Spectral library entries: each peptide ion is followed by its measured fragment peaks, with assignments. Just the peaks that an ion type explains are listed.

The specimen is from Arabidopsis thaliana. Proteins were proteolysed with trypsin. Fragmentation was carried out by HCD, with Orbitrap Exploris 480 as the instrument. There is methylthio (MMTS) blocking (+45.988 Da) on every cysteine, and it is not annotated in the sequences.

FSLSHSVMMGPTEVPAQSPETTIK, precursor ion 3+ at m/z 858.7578
141.103=6 = int PA-CO
169.098=6 = int PA
238.119=16 = int GPT-H2O
256.130=3 = int GPT
297.156=7 = int PAQ
310.140=7 = int PTE-H2O
328.151=6 = int PTE
384.189=5 = int PAQS
385.172=4 = int GPTE
462.294=4 = y4
536.289=22 = y10^2
629.292=9 = b12-H2O^2
638.298=4 = b12^2
659.316=5 = b6
688.389=18 = y6
693.814=4 = b13-H2O^2
694.314=4 = b13-H2O^2 13C
740.374=8 = b7-H2O
758.385=11 = b7
775.423=15 = y7
871.413=3 = b8-H2O
886.454=5 = y8-NH3
889.427=20 = b8
903.483=8 = y8
974.520=11 = y9
1020.467=22 = b9
1053.561=4 = y10-H2O
1071.571=100 = y10
1077.488=24 = b10
1170.642=4 = y11
1257.575=4 = b12-H2O
1386.614=3 = b13-H2O
1404.631=11 = b13
1503.697=8 = b14
Certainty: 0.99

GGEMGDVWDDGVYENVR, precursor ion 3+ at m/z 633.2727
136.076=48 = imm Y
159.092=25 = imm W
175.119=14 = y1
216.098=17 = a3
231.062=4 = int DD
244.093=24 = b3
304.097=6 = int MGD
340.673=5 = y5^2
388.230=16 = y3
517.273=32 = y4
529.173=5 = b6-H2O
646.253=6 = b7
680.338=100 = y5
779.408=7 = y6
836.428=15 = y7
951.455=10 = y8
1048.480=4 = y9-H2O
1066.483=15 = y9
Certainty: 0.99

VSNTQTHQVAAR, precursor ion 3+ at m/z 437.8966
158.093=20 = y1-NH3
159.113=45 = a2
175.119=44 = y1
187.109=21 = b2
202.083=32 = int SN
212.104=16 = int TQ-H2O
230.115=21 = int TQ
317.194=35 = y3
341.195=30 = y6^2
391.718=21 = y7^2
416.262=41 = y4
446.743=18 = y8-H2O^2
447.236=22 = y8-NH3^2
497.268=22 = y9-H2O^2
506.272=35 = y9^2
544.321=62 = y5
554.288=14 = y10-H2O^2
554.781=16 = y10-NH3^2
563.293=30 = y10^2
597.807=28 = y11-H2O^2
598.298=34 = y11-NH3^2
606.809=74 = y11^2
681.381=70 = y6
782.429=100 = y7
910.488=37 = y8
Certainty: 0.99

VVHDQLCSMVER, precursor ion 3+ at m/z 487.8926
171.150=7 = a2
175.120=39 = y1
253.094=14 = int HD
267.639=8 = y4^2
287.137=8 = y2-NH3
304.163=19 = y2
336.203=12 = b3
381.153=14 = int HDQ
386.206=7 = y3-NH3
403.231=57 = y3
451.231=17 = b4
480.222=9 = int VHDQ
534.272=39 = y4
579.290=61 = b5
621.304=100 = y5
664.379=9 = a6
692.374=27 = b6
770.302=46 = y6
Certainty: 0.99